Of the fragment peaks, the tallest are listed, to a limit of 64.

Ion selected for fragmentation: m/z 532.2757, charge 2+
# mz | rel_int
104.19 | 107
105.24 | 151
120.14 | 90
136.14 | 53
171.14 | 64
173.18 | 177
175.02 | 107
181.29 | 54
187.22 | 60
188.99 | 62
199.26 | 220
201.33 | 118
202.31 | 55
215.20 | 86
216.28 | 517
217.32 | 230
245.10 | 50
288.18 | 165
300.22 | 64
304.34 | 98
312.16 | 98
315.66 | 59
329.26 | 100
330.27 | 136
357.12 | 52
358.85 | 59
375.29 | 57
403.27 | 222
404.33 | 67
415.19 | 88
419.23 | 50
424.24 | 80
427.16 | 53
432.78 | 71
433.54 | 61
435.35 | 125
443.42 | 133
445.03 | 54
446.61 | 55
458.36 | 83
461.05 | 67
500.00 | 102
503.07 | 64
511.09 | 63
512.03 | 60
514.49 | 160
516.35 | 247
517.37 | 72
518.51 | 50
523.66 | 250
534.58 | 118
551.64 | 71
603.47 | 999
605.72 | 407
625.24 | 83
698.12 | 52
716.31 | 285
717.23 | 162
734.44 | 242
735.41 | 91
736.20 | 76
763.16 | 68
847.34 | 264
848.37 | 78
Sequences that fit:
* ESMLSLVER (confidence 99%)
Mods: none; Formula: C44H78N12O16S; Theoretical neutral mass: 1062.5379 Da; Precursor mass error: -1.0 ppm; Explained intensity: 40%; Cleavages seen: 7 of 8; Organism: Mus musculus; Residues the ladder does not order: E1-S2
Interpreted peaks: y(1)+ at 175.02; y(2)+ at 304.34; y(3)+ at 403.27; y(4)+ at 516.35; y(5)+ at 603.47; y(6)+ at 716.31; y(6)++ at 358.85; y(7)+ at 847.34; y(7)++ at 424.24; b(4)+ at 461.05; b(2)-H2O+ at 199.26; b(3)-H2O+ at 330.27; a(2)+ at 188.99; imm. M at 104.19; y(3)+ isotope at 404.33; y(4)+ isotope at 517.37; y(6)+ isotope at 717.23; y(7)+ isotope at 848.37

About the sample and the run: The sample is from Mus musculus. The digesting enzyme was trypsin. Spectra were acquired by HCD fragmentation; the instrument was Orbitrap Fusion Lumos. Expect fragment mass errors of up to 0.5 m/z.